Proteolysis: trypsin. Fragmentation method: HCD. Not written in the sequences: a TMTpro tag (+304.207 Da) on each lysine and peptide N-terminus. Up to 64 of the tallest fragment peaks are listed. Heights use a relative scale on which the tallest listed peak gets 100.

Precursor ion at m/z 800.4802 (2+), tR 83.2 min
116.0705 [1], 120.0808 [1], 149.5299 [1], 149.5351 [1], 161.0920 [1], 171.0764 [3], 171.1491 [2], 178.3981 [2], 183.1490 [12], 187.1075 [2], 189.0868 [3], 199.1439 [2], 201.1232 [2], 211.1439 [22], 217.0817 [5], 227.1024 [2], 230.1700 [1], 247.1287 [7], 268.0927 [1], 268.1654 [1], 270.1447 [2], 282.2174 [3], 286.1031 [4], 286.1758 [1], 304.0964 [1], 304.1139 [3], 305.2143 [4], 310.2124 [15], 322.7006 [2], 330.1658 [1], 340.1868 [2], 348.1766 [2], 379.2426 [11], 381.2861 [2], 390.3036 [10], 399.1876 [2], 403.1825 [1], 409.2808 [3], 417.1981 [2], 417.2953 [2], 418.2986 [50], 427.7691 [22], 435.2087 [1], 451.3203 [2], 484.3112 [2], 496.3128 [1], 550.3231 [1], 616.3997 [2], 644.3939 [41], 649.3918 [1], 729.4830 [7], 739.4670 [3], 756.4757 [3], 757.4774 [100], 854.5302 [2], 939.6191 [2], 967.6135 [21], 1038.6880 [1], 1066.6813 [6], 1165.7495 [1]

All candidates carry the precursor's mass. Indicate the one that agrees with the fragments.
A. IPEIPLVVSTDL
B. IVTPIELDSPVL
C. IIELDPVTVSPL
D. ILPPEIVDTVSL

A, i.e. IPEIPLVVSTDL.

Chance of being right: 0.99
Fragment annotation: 161.0920 -> internal-ST-CO, 171.0764 -> internal-ST-H2O, 171.1491 -> internal-VV-CO, 183.1490 -> internal-IP-CO, 187.1075 -> internal-VS, 189.0868 -> internal-ST, 199.1439 -> internal-VV, 211.1439 -> internal-IP, 217.0817 -> internal-TD, 227.1024 -> internal-PE, 247.1287 -> y2, 268.1654 -> internal-VVS-H2O, 286.1031 -> internal-STD-H2O, 286.1758 -> internal-VVS, 304.1139 -> internal-STD, 305.2143 -> whole tag, 310.2124 -> internal-PLV, 330.1658 -> y3-H2O, 340.1868 -> internal-PEI, 348.1766 -> y3, 390.3036 -> a1, 403.1825 -> internal-VSTD, 409.2808 -> internal-PLVV, 417.1981 -> y4-H2O, 418.2986 -> b1, 435.2087 -> y4, 496.3128 -> internal-PLVVS, 550.3231 -> internal-PEIPL, 616.3997 -> a3, 644.3939 -> b3, 649.3918 -> internal-PEIPLV, 729.4830 -> a4, 739.4670 -> b4-H2O, 757.4774 -> b4, 854.5302 -> b5, 939.6191 -> a6, 967.6135 -> b6, 1038.6880 -> a7, 1066.6813 -> b7, 1165.7495 -> b8